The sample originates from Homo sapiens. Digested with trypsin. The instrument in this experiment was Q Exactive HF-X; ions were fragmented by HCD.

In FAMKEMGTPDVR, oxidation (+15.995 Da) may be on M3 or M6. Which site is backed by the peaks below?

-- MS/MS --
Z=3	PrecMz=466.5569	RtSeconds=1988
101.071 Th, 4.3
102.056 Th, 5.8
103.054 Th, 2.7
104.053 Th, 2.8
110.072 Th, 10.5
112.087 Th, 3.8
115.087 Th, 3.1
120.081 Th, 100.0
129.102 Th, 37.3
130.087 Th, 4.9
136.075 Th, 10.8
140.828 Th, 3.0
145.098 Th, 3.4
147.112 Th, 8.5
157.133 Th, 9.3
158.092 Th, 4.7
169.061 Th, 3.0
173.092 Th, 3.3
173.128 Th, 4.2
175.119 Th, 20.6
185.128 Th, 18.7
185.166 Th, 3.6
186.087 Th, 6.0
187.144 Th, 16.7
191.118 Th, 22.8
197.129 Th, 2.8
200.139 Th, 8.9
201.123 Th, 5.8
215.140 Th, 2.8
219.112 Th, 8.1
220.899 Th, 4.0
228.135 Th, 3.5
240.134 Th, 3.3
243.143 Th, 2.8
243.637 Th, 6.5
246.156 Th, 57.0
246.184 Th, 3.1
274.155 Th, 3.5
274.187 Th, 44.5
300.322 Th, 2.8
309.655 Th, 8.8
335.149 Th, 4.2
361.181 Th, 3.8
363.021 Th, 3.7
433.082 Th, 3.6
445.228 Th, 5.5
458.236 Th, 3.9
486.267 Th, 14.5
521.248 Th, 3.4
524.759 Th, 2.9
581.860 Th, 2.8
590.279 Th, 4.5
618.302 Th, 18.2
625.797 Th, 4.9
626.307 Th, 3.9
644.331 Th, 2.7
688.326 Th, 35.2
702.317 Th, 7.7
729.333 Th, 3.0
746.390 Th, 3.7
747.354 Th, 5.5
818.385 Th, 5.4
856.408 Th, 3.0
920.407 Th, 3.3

What is seen for y9^2+ at 524.759 and y8 at 920.407 fits M6 and does not fit M3. The modification lies on M6, hence FAMKEM(+15.99)GTPDVR.

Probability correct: 99%
Fragment matches: y1 175.119; y2 274.187; y4 486.267; y4^2+ 243.637; y6 644.331; y8 920.407; y9^2+ 524.759; y10^2+ 590.279; y11^2+ 625.797; b2 219.112; y1-NH3 158.092; b7-CH4SO 747.354; a2 191.118; immonium E 102.056; immonium M 104.053; immonium R-NH3 112.087; immonium F 120.081